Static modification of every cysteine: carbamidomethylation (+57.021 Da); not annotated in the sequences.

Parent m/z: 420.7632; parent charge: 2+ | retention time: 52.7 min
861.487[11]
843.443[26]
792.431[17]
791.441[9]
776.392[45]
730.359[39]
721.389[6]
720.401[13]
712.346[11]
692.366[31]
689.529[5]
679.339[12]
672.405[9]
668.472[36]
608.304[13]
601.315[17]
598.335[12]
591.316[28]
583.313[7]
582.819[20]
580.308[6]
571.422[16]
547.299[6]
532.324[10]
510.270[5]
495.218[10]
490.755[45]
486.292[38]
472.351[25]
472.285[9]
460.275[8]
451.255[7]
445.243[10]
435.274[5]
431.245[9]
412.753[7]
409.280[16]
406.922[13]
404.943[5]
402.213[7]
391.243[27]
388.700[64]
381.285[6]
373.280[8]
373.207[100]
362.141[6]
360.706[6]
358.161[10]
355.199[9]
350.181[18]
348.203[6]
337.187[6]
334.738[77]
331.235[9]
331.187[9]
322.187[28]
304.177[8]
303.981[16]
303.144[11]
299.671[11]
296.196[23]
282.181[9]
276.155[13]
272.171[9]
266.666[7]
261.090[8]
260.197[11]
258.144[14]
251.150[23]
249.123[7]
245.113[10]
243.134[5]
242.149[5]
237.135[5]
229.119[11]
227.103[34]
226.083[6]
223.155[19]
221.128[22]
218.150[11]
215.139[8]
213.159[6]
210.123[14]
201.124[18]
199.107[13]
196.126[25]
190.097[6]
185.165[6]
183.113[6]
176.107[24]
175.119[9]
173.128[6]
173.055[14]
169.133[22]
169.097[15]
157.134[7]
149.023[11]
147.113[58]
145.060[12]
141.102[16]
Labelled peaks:
- y1 +K, 147.113
- y2 +L, 260.197
- y3 +I, 373.280
- y4 +V, 472.351
- y5 +V, 571.422
- y6 +P, 668.472
- y6++, 334.738
- b2 +GD, 173.055
- a2, 145.060
Peptide: GDPVVILK - 99%
Monoisotopic mass: 839.5117 Da; Precursor error: +0.2 ppm; Cleavages seen: 6 of 7; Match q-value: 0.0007; Taxon: Bos taurus; Observed mass: 839.512 Da; Order taken from the database: G1-D2
Likely co-fragmented peptide: PALHIEDLPEK (3+), giving b2 169.097, y2 276.155, b3 282.181, y3 373.207, y4 486.292, b5 532.324, y5 601.315, y6 730.359, b7 776.392, y7 843.443

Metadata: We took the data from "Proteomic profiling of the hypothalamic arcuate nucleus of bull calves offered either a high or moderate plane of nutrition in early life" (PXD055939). Sample source (organism): Bos taurus. The enzyme used for digestion was trypsin. MS instrument: Q Exactive HF | fragmentation: HCD.